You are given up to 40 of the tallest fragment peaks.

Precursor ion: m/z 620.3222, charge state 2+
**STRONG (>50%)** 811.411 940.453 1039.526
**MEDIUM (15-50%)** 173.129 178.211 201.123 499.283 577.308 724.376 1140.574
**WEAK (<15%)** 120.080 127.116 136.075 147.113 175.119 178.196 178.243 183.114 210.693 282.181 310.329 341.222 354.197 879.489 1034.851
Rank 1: VTVESFLAW(diox)R (prob. 0.85)
Calculated mass: 1238.6295 Da
Intensity explained: 74%
Bond coverage: 7 of 9
Precursor neutral mass: 1238.630 Da
Assignments:
175.12 y1
577.31 y4
724.38 y5
811.41 y6
940.45 y7
1039.53 y8
1140.57 y9
201.12 b2
183.11 b2-H2O
282.18 b3-H2O
173.13 a2
120.08 imm(F)

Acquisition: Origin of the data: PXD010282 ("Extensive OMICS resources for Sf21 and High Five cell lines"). Species listed for the study: Spodoptera frugiperda and Trichoplusia ni. Conditions of this sample: strain: High Five; material: cells; extract: tryptic peptides, high pH reversed-phase prefractionated; method: MaxQuant Andromeda peak list, HCD FTMS. Proteolysis was carried out with trypsin. Charge deconvolution was applied to those fragments whose charge was readable.